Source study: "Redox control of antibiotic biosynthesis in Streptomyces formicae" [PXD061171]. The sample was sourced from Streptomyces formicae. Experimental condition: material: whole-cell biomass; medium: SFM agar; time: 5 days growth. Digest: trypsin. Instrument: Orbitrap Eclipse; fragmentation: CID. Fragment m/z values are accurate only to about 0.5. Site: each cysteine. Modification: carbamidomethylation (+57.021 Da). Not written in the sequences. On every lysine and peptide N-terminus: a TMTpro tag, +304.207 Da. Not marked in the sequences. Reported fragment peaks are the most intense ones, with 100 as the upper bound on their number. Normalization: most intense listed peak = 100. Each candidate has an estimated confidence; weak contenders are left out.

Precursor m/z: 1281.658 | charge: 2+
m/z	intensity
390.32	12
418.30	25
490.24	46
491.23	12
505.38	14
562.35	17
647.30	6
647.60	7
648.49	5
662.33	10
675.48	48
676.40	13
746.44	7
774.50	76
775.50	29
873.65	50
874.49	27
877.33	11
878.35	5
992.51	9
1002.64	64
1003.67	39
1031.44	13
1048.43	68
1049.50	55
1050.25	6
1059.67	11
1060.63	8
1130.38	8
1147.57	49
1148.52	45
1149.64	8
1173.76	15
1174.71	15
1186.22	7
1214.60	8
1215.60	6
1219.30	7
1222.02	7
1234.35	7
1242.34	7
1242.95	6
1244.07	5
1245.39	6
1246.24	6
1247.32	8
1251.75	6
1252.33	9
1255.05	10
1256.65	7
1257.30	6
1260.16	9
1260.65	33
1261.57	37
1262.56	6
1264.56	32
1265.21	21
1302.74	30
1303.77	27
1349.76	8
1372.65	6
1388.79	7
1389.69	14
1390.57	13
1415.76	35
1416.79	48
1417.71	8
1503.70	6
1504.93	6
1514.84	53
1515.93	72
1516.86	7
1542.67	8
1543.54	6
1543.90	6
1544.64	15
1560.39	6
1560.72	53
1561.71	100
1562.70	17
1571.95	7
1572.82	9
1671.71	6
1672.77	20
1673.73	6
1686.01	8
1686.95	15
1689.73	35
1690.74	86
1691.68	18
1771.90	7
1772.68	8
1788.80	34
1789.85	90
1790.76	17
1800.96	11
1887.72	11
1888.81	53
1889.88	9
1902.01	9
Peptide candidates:
#1 ISGLVVEGNEIVGNNTGDWER 99%
Theoretical neutral mass: 2561.3046 Da
Backbone bonds with an ion: 16 of 20
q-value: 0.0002
From protein: Lipoprotein (KY5_0159c, A0A291Q0Z9)
Taxon: Streptomyces formicae
Measured neutral mass: 2561.301 Da
Order taken from the database: N15-T16, G17-D18, W19-R21
Ions assigned: 390.32 a_1; 418.30 b_1; 490.24 y_3; 491.23 y_3 isotope; 505.38 b_2; 562.35 b_3; 662.33 y_5; 675.48 b_4; 676.40 b_4 isotope; 774.50 b_5; 775.50 b_5 isotope; 873.65 b_6; 874.49 b_6 isotope; 877.33 y_7; 878.35 y_7 isotope; 1002.64 b_7; 1003.67 b_7 isotope; 1031.44 y_9-NH3; 1048.43 y_9; 1049.50 y_9 isotope; 1059.67 b_8; 1060.63 b_8 isotope; 1147.57 y_10; 1148.52 y_10 isotope; 1173.76 b_9; 1260.65 y_11; 1302.74 b_10; 1303.77 b_10 isotope; 1372.65 y_12-NH3; 1389.69 y_12; 1390.57 y_12 isotope; 1415.76 b_11; 1503.70 y_13; 1514.84 b_12; 1542.67 y_14-H2O; 1543.54 y_14-H2O isotope; 1560.72 y_14; 1571.95 b_13; 1671.71 y_15-H2O; 1672.77 y_15-NH3; 1673.73 y_15-NH3 isotope; 1686.01 b_14; 1689.73 y_15; 1788.80 y_16